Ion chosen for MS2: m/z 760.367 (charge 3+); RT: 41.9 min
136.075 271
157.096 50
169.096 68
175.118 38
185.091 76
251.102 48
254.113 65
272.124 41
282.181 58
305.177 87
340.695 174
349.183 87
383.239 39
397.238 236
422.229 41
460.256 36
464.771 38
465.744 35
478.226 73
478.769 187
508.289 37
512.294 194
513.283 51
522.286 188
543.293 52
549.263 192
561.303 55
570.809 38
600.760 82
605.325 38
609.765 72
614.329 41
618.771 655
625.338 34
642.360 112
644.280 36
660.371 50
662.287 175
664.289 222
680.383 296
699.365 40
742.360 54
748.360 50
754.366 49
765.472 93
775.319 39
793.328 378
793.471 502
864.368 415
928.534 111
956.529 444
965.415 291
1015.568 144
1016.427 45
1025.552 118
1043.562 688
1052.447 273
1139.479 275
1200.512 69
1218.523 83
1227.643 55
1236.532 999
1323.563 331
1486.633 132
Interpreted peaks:
- y1, 175.12
- y3, 349.18
- y4, 478.23
- y5, 549.26
- y6, 664.29
- y7, 793.33
- y8, 864.37
- y9, 965.42
- y10, 1052.45
- y11, 1139.48
- y12, 1236.53
- y12 2+, 618.77
- y13, 1323.56
- y13 2+, 662.29
- y14, 1486.63
- b5, 512.29
- b6 2+, 305.18
- b7, 680.38
- b7 2+, 340.70
- b8, 793.47
- b8 2+, 397.24
- b9, 956.53
- b9 2+, 478.77
- b10, 1043.56
- b10 2+, 522.29
- b11 2+, 570.81
- b12, 1227.64
- b12 2+, 614.33
- y7-H2O, 775.32
- y12-H2O, 1218.52
- y12-H2O 2+, 609.77
- b10-H2O, 1025.55
- b10-H2O 2+, 513.28
- b12-H2O 2+, 605.33
- b14-H2O 2+, 699.37
- a8, 765.47
- a9, 928.53
- a10, 1015.57
- p-H2O 3+, 754.37
- SP-CO internal, 157.10
- PA internal, 169.10
- SP internal, 185.09
- YS internal, 251.10
- SPS-H2O internal, 254.11
- SPS internal, 272.12
- PAL internal, 282.18
- imm Y, 136.08
Peptide: GRLGQPALYSPSSTAEDAESSR, confident
PTMs: none
Chemical formula: C94H151N29O37
Theoretical neutral mass: 2278.0826 Da
Observed mass: 2278.079 Da
Order not fixed by the main ion series: G1-Q5

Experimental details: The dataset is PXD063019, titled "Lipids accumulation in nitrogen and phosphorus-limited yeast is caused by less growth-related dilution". The study's record names Yarrowia lipolytica and Rhodotorula toruloides. Sample details: strain: IFO0880; material: cells; method: label-free data-dependent acquisition, Orbitrap Fusion Lumos. Enzyme: trypsin. Fragmentation was done with HCD.